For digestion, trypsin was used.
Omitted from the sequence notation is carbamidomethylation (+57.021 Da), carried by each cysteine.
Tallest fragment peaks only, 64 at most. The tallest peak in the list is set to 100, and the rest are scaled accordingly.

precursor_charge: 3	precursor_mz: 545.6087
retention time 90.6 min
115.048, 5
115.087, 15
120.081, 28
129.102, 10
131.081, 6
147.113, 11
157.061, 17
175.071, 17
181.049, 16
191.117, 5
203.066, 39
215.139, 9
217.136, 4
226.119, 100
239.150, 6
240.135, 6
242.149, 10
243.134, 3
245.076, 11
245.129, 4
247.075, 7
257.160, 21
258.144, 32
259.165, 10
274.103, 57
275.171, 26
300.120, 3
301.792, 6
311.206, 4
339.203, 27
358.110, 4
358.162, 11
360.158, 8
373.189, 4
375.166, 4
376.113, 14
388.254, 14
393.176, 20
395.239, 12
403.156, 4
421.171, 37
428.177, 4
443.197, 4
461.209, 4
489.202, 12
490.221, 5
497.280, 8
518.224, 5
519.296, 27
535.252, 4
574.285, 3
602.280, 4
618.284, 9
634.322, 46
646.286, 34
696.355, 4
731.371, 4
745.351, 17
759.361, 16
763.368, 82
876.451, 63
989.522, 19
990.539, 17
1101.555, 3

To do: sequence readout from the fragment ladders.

A neutral mass of 1633.804 Da follows from the precursor at m/z 545.6087 with charge 3+.

y series, read from the C-terminus, beginning at water plus a proton (19.018):
y1 147.113: +128.095 = K
y2 275.171: +128.058 = Q
y3 388.254: +113.083 = L/I
y4 519.296: +131.042 = M
y5 634.322: +115.026 = D
y6 763.368: +129.046 = E
y7 876.451: +113.083 = L/I
y8 989.522: +113.071 = L/I
Subtracting the last y ion from MH+: 645.29 = residues not identified by this step

Take a proton (1.007) as the start and read the b series from the N-terminus:
b2 203.066: +202.059 = a gap that fits A + M, or D + S (order open)
b3 274.103: +71.037 = A
b4 421.171: +147.068 = F
b5 518.224: +97.053 = P
b6 646.286: +128.062 = Q
b7 759.361: +113.075 = L/I

These singly charged ions give only part of the sequence: [gap 202.059]AFPQLLEDMLQK. Each L may be isoleucine.

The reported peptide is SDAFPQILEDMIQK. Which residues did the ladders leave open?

202.059 = SD (calculated 202.059)
The whole peptide comes to 1633.802 Da, against 1633.804 measured.

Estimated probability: 99%
Assignments: 120.081 F immonium | 129.102 y1-H2O | 147.113 y1 | 175.071 a2 | 203.066 b2 | 215.139 int. LE-CO | 226.119 int. PQ | 242.149 int. QI | 243.134 int. LE | 245.076 int. ED | 245.129 int. FP | 247.075 int. DM | 257.160 y2-H2O | 258.144 y2-NH3 | 274.103 b3 | 275.171 y2 | 339.203 int. PQI | 358.162 int. LED | 360.158 int. DMI | 373.189 int. FPQ | 388.254 y3 | 393.176 a4 | 403.156 b4-H2O | 421.171 b4 | 489.202 int. LEDM | 518.224 b5 | 519.296 y4 | 618.284 a6 | 634.322 y5 | 646.286 b6 | 696.355 int. PQILED | 731.371 a7 | 745.351 y6-H2O | 759.361 b7 | 763.368 y6 | 876.451 y7 | 989.522 y8